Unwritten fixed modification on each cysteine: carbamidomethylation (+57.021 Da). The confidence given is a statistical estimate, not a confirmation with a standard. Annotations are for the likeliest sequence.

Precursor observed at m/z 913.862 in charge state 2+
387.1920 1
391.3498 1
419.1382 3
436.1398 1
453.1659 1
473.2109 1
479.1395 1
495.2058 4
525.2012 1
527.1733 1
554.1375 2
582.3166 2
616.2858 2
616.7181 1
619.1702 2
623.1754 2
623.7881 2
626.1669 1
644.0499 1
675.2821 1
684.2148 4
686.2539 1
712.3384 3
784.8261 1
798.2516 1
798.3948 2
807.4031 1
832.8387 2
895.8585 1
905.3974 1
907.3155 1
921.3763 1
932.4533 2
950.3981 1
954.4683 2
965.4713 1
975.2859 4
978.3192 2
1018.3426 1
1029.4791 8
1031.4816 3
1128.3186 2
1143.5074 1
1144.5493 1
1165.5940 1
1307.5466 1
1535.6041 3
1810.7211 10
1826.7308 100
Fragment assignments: y3+ 387.1920 | b5+ 684.2148 | y6+ 712.3384 | b6+ 798.2516 | y9+ 1029.4791 | y10+ 1143.5074 | prec+ 1826.7308
Plausible peptides: {"YQ[Deamidated]CACNPGYHSTPDR": "tentative, 45%"}

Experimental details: Organism of origin: Homo sapiens. The protease here was trypsin. The measurements were made on timsTOF Pro. Fragments with a clear isotope pattern were recalculated as singly charged ions.